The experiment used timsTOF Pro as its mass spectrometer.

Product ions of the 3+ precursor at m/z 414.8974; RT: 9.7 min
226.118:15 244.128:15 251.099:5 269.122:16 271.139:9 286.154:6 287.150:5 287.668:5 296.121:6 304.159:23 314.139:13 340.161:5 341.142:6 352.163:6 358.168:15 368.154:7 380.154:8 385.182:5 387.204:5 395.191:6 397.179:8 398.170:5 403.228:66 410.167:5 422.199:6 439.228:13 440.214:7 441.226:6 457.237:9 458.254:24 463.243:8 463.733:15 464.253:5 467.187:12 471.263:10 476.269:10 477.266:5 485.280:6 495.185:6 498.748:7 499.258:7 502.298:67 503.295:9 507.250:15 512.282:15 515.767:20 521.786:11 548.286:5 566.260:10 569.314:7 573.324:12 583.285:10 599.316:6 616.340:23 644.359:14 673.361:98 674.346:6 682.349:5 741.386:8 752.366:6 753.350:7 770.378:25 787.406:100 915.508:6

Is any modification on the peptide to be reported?
Nope.

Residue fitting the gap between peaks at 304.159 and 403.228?
They sit 99.069 apart, and that matches valine (V) (residue mass 99.068).

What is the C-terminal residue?
Arginine (R).

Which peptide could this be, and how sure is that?
* LVDKNGNVVER (99%)

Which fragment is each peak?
{"244.128": "internal DK", "271.139": "internal GNV", "286.154": "y2-H2O", "304.159": "y2", "358.168": "internal DKN", "385.182": "internal NGNV", "403.228": "y3", "457.237": "internal VDKN", "458.254": "y8^2", "502.298": "y4", "507.250": "y9-NH3^2", "515.767": "y9^2", "599.316": "y5-NH3", "616.340": "y5", "673.361": "y6", "741.386": "b7", "770.378": "y7-NH3", "787.406": "y7", "915.508": "y8"}